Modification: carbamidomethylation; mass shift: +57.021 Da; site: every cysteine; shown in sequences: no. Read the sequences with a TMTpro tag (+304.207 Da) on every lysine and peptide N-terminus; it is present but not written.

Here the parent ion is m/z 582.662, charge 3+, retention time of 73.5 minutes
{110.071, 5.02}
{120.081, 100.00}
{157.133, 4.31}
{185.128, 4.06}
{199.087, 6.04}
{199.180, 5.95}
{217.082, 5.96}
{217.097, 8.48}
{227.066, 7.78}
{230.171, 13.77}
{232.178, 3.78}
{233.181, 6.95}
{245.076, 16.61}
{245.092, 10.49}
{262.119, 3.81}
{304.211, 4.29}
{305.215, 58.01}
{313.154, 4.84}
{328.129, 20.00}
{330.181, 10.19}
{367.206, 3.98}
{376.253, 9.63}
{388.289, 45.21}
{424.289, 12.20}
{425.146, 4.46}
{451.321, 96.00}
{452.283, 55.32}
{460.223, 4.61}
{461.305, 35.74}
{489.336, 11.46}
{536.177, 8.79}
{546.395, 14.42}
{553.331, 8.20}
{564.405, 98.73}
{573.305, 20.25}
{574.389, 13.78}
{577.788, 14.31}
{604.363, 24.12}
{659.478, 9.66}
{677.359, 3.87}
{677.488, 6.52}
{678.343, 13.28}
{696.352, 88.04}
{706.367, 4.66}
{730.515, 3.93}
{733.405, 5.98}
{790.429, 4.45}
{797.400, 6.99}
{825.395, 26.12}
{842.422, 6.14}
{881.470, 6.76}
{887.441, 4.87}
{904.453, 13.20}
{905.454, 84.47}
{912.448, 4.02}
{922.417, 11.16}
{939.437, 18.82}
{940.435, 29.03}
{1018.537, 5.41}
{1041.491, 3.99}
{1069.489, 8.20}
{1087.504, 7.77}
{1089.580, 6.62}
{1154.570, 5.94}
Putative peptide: FEDEN(-nh3)FILK
Chance of being right: 0.65
Measured neutral mass: 1744.964 Da
Peak labels:
  120.08 imm F
  217.08 internal ED-CO
  217.10 internal N(-nh3)F-CO
  227.07 internal EN(-nh3)
  245.08 internal ED
  245.09 internal N(-nh3)F
  305.22 cleaved tag
  424.29 a1
  451.32 y1
  452.28 b1
  546.40 y2-H2O
  553.33 a2
  564.41 y2
  659.48 y3-H2O
  677.49 y3
  678.34 b3-H2O
  696.35 b3
  797.40 a4
  825.40 b4
  922.42 b5
  1041.49 a6
  1069.49 b6

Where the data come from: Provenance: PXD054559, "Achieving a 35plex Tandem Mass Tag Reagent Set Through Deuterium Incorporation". The sample comes from Homo sapiens. Experimental condition: material: cells. Digest: trypsin. Method used for fragmentation: HCD.